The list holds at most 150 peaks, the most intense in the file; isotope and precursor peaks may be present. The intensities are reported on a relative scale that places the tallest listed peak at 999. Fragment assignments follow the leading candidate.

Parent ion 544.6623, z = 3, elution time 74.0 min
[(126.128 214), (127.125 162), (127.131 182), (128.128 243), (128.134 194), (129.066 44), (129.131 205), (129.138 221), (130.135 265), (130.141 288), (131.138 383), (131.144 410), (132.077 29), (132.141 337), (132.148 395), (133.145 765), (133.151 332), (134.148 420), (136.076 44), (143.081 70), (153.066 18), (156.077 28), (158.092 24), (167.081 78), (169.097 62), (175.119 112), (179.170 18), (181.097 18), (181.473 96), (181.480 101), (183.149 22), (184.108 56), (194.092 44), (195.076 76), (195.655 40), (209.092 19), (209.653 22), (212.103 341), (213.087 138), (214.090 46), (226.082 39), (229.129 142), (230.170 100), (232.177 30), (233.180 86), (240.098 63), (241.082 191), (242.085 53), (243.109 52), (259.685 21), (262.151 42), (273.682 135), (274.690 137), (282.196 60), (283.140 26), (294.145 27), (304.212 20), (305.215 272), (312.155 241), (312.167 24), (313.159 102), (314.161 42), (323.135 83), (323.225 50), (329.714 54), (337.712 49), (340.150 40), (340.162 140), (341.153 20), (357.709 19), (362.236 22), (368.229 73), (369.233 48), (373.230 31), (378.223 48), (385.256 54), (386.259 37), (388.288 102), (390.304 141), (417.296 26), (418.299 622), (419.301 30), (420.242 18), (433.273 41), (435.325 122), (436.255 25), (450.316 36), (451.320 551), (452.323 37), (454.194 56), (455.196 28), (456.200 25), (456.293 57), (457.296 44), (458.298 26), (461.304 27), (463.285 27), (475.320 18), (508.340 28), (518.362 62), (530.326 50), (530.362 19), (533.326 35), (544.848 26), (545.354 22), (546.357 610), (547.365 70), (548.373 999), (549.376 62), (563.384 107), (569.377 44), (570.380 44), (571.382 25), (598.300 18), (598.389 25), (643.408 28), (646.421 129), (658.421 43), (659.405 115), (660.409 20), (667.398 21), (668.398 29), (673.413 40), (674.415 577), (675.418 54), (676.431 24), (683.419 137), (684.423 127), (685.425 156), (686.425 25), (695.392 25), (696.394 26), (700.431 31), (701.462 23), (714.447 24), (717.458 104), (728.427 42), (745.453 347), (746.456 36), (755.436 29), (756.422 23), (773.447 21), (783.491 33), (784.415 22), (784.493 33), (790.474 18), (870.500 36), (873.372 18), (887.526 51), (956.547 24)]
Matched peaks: 451.320 (y1 +K(+304.21)); 548.373 (y2 +P); 274.690 (y2²⁺); 676.431 (y3 +Q); 790.474 (y4 +N); 887.526 (y5 +P); 418.299 (b1 +(+304.21)-L); 546.357 (b2 +Q); 674.415 (b3 +Q); 745.453 (b4 +A); 956.547 (b6 +PN); 530.362 (y2-H2O); 658.421 (y3-H2O); 659.405 (y3-NH3); 773.447 (y4-NH3); 870.500 (y5-NH3); 728.427 (b4-NH3); 390.304 (a1); 518.362 (a2); 646.421 (a3); 717.458 (a4); 169.097 (internal AP); 184.108 (internal PN-CO); 212.103 (internal PN); 243.109 (internal NQ); 283.140 (internal APN); 340.162 (internal PNQ); 305.215 (intact tag); 126.128 (tag reporter); 127.125 (tag reporter); 127.131 (tag reporter); 128.128 (tag reporter); 128.134 (tag reporter); 129.131 (tag reporter); 129.138 (tag reporter); 130.135 (tag reporter); 130.141 (tag reporter); 131.138 (tag reporter); 131.144 (tag reporter); 132.141 (tag reporter); 132.148 (tag reporter); 133.145 (tag reporter); 133.151 (tag reporter); 134.148 (tag reporter); 419.301 (b1 13C); 452.323 (y1 13C); 547.365 (b2 13C); 549.376 (y2 13C); 660.409 (y3-NH3 13C); 675.418 (b3 13C); 746.456 (b4 13C)
Candidates, best first:
* (+304.21)-LQQAPNQPK(+304.21) - 0.99
PTMs: a TMTpro tag on the N-terminus and a TMTpro tag on K9 | Molecular formula: C60[13C]14H124N16[15N]4O20 | Error: -0.1 ppm | Intensity explained: 68% | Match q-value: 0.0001 | Stretches of unproven order: none

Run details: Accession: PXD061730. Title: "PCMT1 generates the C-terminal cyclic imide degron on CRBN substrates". Species listed for the study: Homo sapiens and Mus musculus. The sample: run type: fraction series; material: hippocampus; tmt channels: wild type and Crbn knockout mice (4 each); fraction: 14. Peptides were generated by digestion with trypsin. Peptides were fragmented with HCD and the spectra were recorded on Orbitrap Eclipse.